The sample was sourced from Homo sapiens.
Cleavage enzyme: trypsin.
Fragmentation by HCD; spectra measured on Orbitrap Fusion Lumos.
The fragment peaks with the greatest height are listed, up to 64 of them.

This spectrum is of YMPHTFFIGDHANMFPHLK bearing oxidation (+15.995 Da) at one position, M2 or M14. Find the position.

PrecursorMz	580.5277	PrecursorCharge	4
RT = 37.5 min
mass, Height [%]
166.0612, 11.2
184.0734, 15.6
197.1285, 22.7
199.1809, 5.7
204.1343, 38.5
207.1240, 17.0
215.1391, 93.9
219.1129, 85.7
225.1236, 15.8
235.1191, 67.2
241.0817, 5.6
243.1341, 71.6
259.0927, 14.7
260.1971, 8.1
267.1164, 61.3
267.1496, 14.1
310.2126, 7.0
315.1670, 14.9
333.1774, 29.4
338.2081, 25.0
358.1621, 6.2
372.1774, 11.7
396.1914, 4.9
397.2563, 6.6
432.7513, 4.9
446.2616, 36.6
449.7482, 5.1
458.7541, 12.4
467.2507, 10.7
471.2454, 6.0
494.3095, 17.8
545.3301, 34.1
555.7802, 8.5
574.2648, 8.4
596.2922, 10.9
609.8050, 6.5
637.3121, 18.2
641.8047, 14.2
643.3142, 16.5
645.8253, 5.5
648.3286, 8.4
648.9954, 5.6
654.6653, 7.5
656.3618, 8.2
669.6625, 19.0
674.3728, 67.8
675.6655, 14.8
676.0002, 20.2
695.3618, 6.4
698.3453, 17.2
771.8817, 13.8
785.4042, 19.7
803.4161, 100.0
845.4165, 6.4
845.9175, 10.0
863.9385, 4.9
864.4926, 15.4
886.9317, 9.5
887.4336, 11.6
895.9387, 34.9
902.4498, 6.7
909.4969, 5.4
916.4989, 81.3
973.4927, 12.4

M14 accounts for y16³⁺ at 643.3142, y12²⁺ at 698.3453 and y15²⁺ at 895.9387, which M2 cannot do. YMPHTFFIGDHANM(ox)FPHLK, with M14 as the site.

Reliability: 99%
Fragment ions: y2 260.20; y3 397.26; y4 494.31; y7 902.45; y8 973.49; y9²⁺ 555.78; y11²⁺ 641.80; y12²⁺ 698.35; y13²⁺ 771.88; y14²⁺ 845.42; y15²⁺ 895.94; y16³⁺ 643.31; y17³⁺ 675.67; y8-CH4SO 909.50; y11-CH4SO²⁺ 609.81; y15-CH4SO²⁺ 863.94; y15-H2O²⁺ 886.93; y15-NH3²⁺ 887.43; a2 267.12; y17³⁺+i 676.00; y14²⁺+i 845.92